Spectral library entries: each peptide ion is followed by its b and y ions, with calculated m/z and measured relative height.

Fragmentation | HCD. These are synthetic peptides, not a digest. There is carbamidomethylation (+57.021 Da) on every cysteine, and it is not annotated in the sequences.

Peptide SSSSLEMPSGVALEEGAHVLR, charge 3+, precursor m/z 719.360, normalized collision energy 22
mz[175.071] = 7.2 b2, mz[175.119] = 3.0 y1
mz[262.103] = 1.9 b3, mz[288.203] = 1.0 y2
mz[349.135] = 3.8 b4, mz[462.219] = 8.5 b5
mz[512.283] = 1.2 y9 2+, mz[524.330] = 2.3 y4
mz[547.801] = 1.0 y10 2+, mz[591.262] = 9.3 b6
mz[625.846] = 1.3 y12 2+, mz[669.362] = 2.0 y13 2+
mz[717.889] = 100.0 y14 2+, mz[722.303] = 6.8 b7
mz[781.432] = 2.0 y7, mz[783.409] = 46.9 y15 2+
mz[847.930] = 57.9 y16 2+, mz[904.472] = 18.7 y17 2+
mz[910.474] = 1.9 y8, mz[947.988] = 10.6 y18 2+
mz[991.504] = 8.7 y19 2+, mz[1094.595] = 2.2 y10

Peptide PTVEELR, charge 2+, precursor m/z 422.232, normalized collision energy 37
mz[175.119] = 49.8 y1, mz[199.108] = 23.6 b2
mz[288.203] = 73.3 y2, mz[298.176] = 1.0 b3
mz[417.246] = 21.8 y3, mz[427.219] = 1.3 b4
mz[546.288] = 38.2 y4, mz[556.261] = 1.0 b5
mz[645.357] = 63.0 y5, mz[746.404] = 100.0 y6

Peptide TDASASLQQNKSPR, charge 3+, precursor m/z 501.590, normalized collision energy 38
mz[175.119] = 21.6 y1, mz[217.082] = 100.0 b2
mz[272.172] = 32.1 y2, mz[288.119] = 10.7 b3
mz[359.204] = 42.6 y3, mz[429.233] = 11.2 y7 2+
mz[485.775] = 22.3 y8 2+, mz[487.299] = 13.3 y4
mz[529.291] = 40.2 y9 2+, mz[564.810] = 35.0 y10 2+
mz[601.342] = 33.4 y5, mz[608.326] = 40.6 y11 2+
mz[643.844] = 29.9 y12 2+, mz[701.358] = 8.1 y13 2+
mz[729.400] = 50.7 y6, mz[857.459] = 57.9 y7
mz[970.543] = 17.6 y8, mz[1057.575] = 20.4 y9
mz[1128.612] = 6.4 y10

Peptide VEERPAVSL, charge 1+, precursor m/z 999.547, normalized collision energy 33
mz[229.118] = 7.5 b2, mz[358.161] = 5.9 b3
mz[486.292] = 30.0 y5, mz[514.262] = 55.2 b4
mz[642.393] = 21.2 y6, mz[771.436] = 100.0 y7
mz[781.420] = 8.3 b7, mz[868.452] = 9.8 b8

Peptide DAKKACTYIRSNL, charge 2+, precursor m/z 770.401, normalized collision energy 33
mz[187.071] = 3.6 b2, mz[315.166] = 9.0 b3
mz[443.261] = 13.3 b4, mz[489.278] = 11.9 y4
mz[514.298] = 19.5 b5, mz[602.362] = 11.0 y5
mz[604.316] = 8.1 b10 2+, mz[613.322] = 36.0 y10 2+
mz[674.329] = 5.4 b6, mz[677.369] = 33.6 y11 2+
mz[704.854] = 11.9 b12 2+, mz[712.888] = 18.8 y12 2+
mz[765.425] = 12.5 y6, mz[866.473] = 20.9 y7
mz[938.440] = 2.3 b8, mz[1026.504] = 52.4 y8
mz[1051.524] = 2.6 b9, mz[1097.541] = 100.0 y9
mz[1225.636] = 35.8 y10

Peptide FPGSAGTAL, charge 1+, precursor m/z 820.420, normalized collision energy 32
mz[203.139] = 11.1 y2, mz[245.128] = 39.9 b2
mz[302.150] = 28.9 b3, mz[389.182] = 38.9 b4
mz[460.219] = 54.1 b5, mz[517.241] = 36.9 b6
mz[618.288] = 30.8 b7, mz[673.352] = 100.0 y8
mz[689.325] = 38.2 b8

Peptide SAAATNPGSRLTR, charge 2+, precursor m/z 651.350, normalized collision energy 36
mz[159.076] = 41.5 b2, mz[175.119] = 100.0 y1
mz[230.114] = 72.7 b3, mz[301.151] = 21.9 b4
mz[393.733] = 28.3 y7 2+, mz[450.754] = 8.0 y8 2+
mz[536.797] = 8.4 y10 2+, mz[545.352] = 6.8 y4
mz[572.315] = 22.7 y11 2+, mz[786.458] = 27.6 y7
mz[900.501] = 7.1 y8, mz[1127.580] = 19.6 b12

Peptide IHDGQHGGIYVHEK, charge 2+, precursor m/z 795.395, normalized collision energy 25
mz[251.150] = 56.4 b2, mz[276.155] = 22.9 y2
mz[366.177] = 42.1 b3, mz[413.214] = 56.1 y3
mz[551.257] = 35.2 b5, mz[612.810] = 18.0 y11 2+
mz[657.821] = 37.0 b12 2+, mz[670.323] = 81.4 y12 2+
mz[675.346] = 23.8 y5, mz[688.316] = 32.9 b6
mz[722.342] = 100.0 b13 2+, mz[738.853] = 83.5 y13 2+
mz[902.473] = 48.6 y8, mz[1039.532] = 38.1 y9
mz[1177.575] = 46.3 b11, mz[1224.612] = 43.1 y11
mz[1314.634] = 24.9 b12, mz[1339.639] = 56.4 y12

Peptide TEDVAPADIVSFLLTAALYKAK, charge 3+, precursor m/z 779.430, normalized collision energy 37
mz[147.113] = 12.3 y1, mz[218.150] = 11.9 y2
mz[231.098] = 63.3 b2, mz[346.124] = 100.0 b3
mz[346.245] = 20.7 y3, mz[445.193] = 14.4 b4
mz[509.308] = 25.3 y4, mz[516.230] = 7.2 b5
mz[622.392] = 18.1 y5, mz[693.429] = 18.1 y6
mz[764.466] = 18.4 y7, mz[865.514] = 28.9 y8
mz[978.598] = 29.0 y9, mz[1091.682] = 21.0 y10
mz[1238.751] = 12.8 y11, mz[1325.783] = 44.8 y12
mz[1424.851] = 27.4 y13, mz[1652.962] = 5.6 y15

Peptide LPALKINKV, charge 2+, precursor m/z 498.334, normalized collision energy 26
mz[118.086] = 0.8 y1, mz[211.144] = 8.2 b2
mz[246.181] = 2.4 y2, mz[282.181] = 5.0 b3
mz[357.747] = 0.3 y6 2+, mz[360.224] = 1.8 y3
mz[393.266] = 4.4 y7 2+, mz[395.265] = 2.1 b4
mz[439.795] = 13.1 b8 2+, mz[441.792] = 100.0 y8 2+
mz[473.308] = 2.8 y4, mz[523.360] = 2.2 b5
mz[601.403] = 5.7 y5, mz[636.444] = 1.3 b6
mz[714.487] = 5.7 y6, mz[750.487] = 2.7 b7
mz[785.524] = 18.6 y7, mz[878.582] = 0.7 b8
mz[882.577] = 9.5 y8

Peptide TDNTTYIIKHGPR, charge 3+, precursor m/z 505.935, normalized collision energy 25
mz[175.119] = 3.4 y1, mz[217.082] = 34.3 b2
mz[233.630] = 4.5 y4 2+, mz[272.172] = 1.5 y2
mz[297.677] = 2.2 y5 2+, mz[329.193] = 5.6 y3
mz[331.125] = 4.0 b3, mz[354.219] = 2.7 y6 2+
mz[410.761] = 2.3 y7 2+, mz[432.173] = 3.2 b4
mz[466.252] = 11.2 y4, mz[492.293] = 8.9 y8 2+
mz[542.817] = 25.9 y9 2+, mz[593.341] = 39.6 y10 2+
mz[594.347] = 14.1 y5, mz[650.362] = 100.0 y11 2+
mz[707.431] = 5.1 y6, mz[707.875] = 35.4 y12 2+
mz[809.368] = 1.3 b7, mz[820.515] = 3.0 y7
mz[983.578] = 1.9 y8

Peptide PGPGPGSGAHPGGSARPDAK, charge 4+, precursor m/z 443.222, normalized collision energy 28
mz[147.113] = 10.1 y1, mz[155.081] = 47.1 b2
mz[218.150] = 70.3 y2, mz[309.156] = 17.4 b4
mz[319.170] = 15.3 y10 3+, mz[408.193] = 15.4 b10 2+
mz[429.725] = 4.8 y9 2+, mz[430.230] = 3.1 y4
mz[455.560] = 4.2 y15 3+, mz[478.251] = 100.0 y10 2+
mz[487.911] = 56.7 y16 3+, mz[506.918] = 38.5 y17 3+
mz[518.247] = 77.3 b18 3+, mz[539.269] = 46.2 y18 3+
mz[541.926] = 9.0 b19 3+, mz[546.781] = 5.7 y11 2+
mz[558.276] = 41.4 y19 3+, mz[610.810] = 7.7 y13 2+
mz[654.326] = 11.1 y14 2+, mz[678.321] = 10.6 b9
mz[682.837] = 22.5 y15 2+, mz[731.363] = 19.2 y16 2+
mz[759.874] = 38.7 y17 2+, mz[801.421] = 4.2 y8
mz[815.379] = 11.3 b10, mz[858.443] = 7.1 y9
mz[955.496] = 8.6 y10